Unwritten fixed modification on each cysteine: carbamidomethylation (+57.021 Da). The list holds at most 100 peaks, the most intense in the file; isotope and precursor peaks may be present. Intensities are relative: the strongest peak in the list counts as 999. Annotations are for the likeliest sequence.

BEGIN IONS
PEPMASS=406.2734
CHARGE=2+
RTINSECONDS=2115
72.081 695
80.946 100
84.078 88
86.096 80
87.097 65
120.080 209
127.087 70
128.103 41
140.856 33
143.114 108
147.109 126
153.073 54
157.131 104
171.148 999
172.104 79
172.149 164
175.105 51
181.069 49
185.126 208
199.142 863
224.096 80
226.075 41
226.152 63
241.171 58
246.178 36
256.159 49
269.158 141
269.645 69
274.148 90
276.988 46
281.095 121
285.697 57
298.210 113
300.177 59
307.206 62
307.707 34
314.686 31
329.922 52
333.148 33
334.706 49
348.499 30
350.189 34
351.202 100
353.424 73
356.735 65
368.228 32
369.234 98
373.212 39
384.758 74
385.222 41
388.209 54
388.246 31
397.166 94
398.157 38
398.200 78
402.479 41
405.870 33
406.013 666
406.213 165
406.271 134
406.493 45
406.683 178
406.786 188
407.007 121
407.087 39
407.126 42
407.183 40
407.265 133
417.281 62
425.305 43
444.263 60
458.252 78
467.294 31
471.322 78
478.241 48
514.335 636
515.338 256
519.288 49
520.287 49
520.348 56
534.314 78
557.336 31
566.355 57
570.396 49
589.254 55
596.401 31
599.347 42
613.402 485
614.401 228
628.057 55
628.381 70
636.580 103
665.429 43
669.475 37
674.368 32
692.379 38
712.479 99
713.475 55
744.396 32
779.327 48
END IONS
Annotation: 72.08 (immonium V), 147.11 (y1), 171.15 (a2), 172.15 (a2 isotope), 199.14 (b2), 246.18 (y2), 269.16 (int PK(carb)), 298.21 (b3), 307.21 (y5²⁺), 307.71 (y5²⁺ isotope), 356.74 (y6²⁺), 368.23 (int VPK(carb)), 406.27 (parent²⁺), 417.28 (y3), 467.29 (int VVPK(carb)), 514.34 (y4), 515.34 (y4 isotope), 566.36 (b5), 613.40 (y5), 614.40 (y5 isotope), 665.43 (b6), 712.48 (y6), 713.48 (y6 isotope)
Peptide: VVVPK(carb)VK
Conf.: 90%
PTMs: carbamylation on K5
Molecular formula: C38H70N10O9
Explained intensity: 48%
Backbone bonds with an ion: 6 of 6
Neutral mass: 810.532 Da
Order not shown by the fragments: none

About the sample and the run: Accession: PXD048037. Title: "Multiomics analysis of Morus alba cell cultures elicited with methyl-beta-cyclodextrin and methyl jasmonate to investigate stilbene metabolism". Sample species: Morus alba. Conditions of this sample: material: suspension culture cells; extract: total protein, phenol extraction, tryptic digest. The proteins had been digested by trypsin. Which instrument and fragmentation? 6550 iFunnel Q-TOF LC/MS and CID.